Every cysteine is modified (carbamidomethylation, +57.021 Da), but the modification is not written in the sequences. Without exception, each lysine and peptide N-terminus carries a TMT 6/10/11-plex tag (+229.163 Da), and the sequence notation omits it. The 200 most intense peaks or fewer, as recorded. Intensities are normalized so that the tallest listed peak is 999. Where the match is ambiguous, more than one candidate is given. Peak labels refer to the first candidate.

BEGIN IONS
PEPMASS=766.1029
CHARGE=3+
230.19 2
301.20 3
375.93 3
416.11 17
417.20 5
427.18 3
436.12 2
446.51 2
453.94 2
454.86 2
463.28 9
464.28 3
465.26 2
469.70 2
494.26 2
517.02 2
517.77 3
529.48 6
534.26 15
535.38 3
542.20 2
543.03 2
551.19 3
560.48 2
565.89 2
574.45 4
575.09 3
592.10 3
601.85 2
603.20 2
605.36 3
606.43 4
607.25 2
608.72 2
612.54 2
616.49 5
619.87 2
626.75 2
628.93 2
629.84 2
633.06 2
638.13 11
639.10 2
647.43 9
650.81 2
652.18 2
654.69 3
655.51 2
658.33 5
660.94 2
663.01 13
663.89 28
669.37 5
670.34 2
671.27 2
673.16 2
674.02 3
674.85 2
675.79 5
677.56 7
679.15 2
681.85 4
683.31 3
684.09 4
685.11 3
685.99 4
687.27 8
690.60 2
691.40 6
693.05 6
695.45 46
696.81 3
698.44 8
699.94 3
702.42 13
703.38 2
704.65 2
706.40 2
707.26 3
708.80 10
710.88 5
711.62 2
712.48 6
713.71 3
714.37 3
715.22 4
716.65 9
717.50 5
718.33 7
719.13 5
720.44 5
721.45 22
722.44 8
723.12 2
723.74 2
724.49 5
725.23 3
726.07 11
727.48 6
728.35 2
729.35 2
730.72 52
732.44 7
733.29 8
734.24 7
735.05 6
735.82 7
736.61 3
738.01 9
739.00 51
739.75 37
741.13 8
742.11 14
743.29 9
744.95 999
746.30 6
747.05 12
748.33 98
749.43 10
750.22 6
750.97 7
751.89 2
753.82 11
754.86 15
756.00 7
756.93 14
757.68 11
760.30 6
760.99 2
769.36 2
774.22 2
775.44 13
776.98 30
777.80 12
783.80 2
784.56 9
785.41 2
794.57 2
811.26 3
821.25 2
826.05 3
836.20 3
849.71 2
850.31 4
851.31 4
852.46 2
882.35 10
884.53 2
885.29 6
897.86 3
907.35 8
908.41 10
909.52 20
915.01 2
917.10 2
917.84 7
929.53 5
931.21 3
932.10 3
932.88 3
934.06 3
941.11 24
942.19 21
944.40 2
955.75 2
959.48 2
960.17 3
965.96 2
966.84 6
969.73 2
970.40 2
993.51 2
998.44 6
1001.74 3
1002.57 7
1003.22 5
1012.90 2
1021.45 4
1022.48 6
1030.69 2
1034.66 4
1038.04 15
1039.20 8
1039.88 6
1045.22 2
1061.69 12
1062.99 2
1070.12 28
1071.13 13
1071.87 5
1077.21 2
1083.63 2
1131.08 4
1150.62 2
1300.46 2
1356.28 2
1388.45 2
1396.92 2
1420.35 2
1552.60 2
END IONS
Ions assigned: -
Proposed peptide: unassigned
Precursor neutral mass: 2295.287 Da

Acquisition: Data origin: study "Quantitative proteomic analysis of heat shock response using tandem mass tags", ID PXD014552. Species of origin: Saccharomyces cerevisiae. Reduction (TCEP), alkylation (iodoacetamide), chloroform-methanol cleanup, trypsin digestion, Sep-Pak desalting, TMT 2-plex labelling, basic-pH C18 fractionation into super-fractions, nano-LC C18 on Orbitrap Fusion/Lumos with CID MS2 ion trap and SPS-HCD MS3 (multinotch). Recorded for this sample: run type: fraction series; method: TMT 2-plex, multinotch SPS-MS3, Orbitrap Fusion; fraction: fraction 4. Expect fragment mass errors of up to 0.5 m/z.